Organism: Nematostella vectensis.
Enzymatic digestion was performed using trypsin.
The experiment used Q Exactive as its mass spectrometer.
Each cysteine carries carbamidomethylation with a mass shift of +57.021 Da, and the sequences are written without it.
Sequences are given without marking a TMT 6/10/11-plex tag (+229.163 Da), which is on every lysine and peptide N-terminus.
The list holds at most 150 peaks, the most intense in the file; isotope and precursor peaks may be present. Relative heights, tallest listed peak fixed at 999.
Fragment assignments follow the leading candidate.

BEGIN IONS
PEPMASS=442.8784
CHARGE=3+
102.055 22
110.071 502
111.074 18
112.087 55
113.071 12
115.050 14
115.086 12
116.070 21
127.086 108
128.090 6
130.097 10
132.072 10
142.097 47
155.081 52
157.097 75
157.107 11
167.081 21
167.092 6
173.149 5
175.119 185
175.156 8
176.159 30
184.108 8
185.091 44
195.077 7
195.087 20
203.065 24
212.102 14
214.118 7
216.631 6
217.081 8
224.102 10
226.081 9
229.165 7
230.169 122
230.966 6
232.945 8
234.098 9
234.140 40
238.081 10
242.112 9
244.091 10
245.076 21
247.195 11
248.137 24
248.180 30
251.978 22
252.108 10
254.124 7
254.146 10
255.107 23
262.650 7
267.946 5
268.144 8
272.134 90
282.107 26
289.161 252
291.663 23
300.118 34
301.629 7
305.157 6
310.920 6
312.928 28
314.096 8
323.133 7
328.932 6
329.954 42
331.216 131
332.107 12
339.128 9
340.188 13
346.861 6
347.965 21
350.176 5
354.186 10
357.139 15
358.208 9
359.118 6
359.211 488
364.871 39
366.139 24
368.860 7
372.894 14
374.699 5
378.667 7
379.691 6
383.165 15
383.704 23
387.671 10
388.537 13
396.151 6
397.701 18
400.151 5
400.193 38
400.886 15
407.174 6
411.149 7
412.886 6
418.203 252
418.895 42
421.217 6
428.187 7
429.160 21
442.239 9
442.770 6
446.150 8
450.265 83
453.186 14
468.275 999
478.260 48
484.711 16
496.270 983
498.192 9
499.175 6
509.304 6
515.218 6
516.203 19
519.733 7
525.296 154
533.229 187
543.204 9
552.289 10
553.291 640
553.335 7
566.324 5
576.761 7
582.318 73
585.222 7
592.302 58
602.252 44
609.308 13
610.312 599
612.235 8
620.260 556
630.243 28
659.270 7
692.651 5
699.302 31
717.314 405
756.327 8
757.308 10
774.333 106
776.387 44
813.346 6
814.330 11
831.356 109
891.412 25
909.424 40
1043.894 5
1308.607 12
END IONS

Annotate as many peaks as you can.
y1	175.119
y2	289.161
y3	418.203
y4	533.229
y5	620.260
y6	717.314
y7	774.333
y7^2	387.671
y8	831.356
y9^2	484.711
b1	359.211
b2	496.270
b3	553.291
b4	610.312
b5^2	354.186
b6^2	397.701
b7	909.424
b8^2	519.733
b9^2	576.761
y1-18	157.107
y2-17	272.134
y3-18	400.193
y4-18	515.218
y4-17	516.203
y5-18	602.252
y5-18^2	301.629
y6-18	699.302
y7-18	756.327
y7-17	757.308
y7-18^2	378.667
y8-18	813.346
y8-17	814.330
y8-18^2	407.174
b2-18	478.260
b3-18^2	268.144
b4-18	592.302
b6-18	776.387
b7-18	891.412
a1	331.216
a2	468.275
a3	525.296
a4	582.318
int. GG	115.050
int. GP-28	127.086
int. GP	155.081
int. PS-28	157.097
int. PS-18	167.081
int. HG-28	167.092
int. PS	185.091
int. HG	195.087
int. SD	203.065
int. GGP	212.102
int. DE-28	217.081
int. GPS-18	224.102
int. EN-18	226.081
int. GPS	242.112
int. EN	244.091
int. DE	245.076
int. HGG	252.108
int. PSD-18	282.107
int. PSD	300.118
int. SDE-18	314.096
int. SDE	332.107
int. GPSD	357.139
int. DEN	359.118
int. PSDE	429.160
int. SDEN	446.150
int. PSDEN	543.204
imm(E)	102.055
imm(H)	110.071
imm(R-17)	112.087
intact tag	230.169
imm(H) M+1	111.074
int. GP-28 M+1	128.090

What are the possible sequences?
EHGGPSDENR
Chance of being right: 99%